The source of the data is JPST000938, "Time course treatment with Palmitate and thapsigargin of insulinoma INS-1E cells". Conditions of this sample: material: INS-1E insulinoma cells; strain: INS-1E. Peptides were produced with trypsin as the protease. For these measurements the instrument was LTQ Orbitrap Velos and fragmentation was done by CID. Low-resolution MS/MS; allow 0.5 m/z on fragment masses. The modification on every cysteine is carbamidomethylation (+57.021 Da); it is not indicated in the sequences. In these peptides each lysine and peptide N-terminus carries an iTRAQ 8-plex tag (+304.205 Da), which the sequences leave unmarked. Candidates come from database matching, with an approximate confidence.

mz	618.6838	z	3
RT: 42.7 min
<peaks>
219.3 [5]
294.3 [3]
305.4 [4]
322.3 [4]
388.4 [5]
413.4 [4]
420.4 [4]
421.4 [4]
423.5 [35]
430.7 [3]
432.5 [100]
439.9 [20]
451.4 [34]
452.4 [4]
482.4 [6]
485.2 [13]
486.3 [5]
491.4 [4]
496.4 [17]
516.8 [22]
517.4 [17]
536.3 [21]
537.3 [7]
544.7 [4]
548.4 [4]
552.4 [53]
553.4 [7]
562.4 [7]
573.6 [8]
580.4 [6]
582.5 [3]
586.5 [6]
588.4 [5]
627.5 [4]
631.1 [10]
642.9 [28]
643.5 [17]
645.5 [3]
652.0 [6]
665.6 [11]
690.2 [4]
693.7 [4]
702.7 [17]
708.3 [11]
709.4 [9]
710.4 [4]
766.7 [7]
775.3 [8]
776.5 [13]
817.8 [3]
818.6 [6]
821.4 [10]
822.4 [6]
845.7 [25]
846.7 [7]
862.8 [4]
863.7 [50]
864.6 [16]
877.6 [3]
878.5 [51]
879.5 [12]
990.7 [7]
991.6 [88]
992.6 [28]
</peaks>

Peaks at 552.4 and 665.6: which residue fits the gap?
The match is leucine or isoleucine (L/I): gap 113.2, residue mass 113.1.

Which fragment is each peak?
ion	m/z
y1 +K	451.4
y2 +T	552.4
y3 +L	665.6
y4 +T	766.7
y5 +P	863.7
y5(2+)	432.5
b1 +D	420.4
b2 +A	491.4
b3 +A	562.4
b6 +SND	878.5
b6(2+)	439.9
b7 +I	991.6
b7(2+)	496.4
b10(2+) +PTL	652.0
b11(2+) +T	702.7
y5-H2O	845.7
b10-H2O(2+)	642.9
y1+i	452.4
y2+i	553.4
y5+i	864.6
b6+i	879.5
b7+i	992.6

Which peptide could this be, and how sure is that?
DAASNDIPTLTK (0.99)